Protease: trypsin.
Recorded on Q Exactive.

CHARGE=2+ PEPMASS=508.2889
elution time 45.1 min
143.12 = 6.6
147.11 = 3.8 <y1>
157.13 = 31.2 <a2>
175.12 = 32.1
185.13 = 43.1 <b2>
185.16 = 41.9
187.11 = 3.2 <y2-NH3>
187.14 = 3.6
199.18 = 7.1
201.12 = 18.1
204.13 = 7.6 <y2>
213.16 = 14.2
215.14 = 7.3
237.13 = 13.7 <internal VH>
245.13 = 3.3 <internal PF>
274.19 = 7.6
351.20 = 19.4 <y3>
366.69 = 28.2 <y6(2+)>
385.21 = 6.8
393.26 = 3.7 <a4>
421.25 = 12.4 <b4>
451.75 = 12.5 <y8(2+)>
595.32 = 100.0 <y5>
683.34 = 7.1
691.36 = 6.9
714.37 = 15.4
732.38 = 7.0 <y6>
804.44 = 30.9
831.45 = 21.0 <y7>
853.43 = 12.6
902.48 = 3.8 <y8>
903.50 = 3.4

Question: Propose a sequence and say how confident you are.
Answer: IAVHPFFGK (high)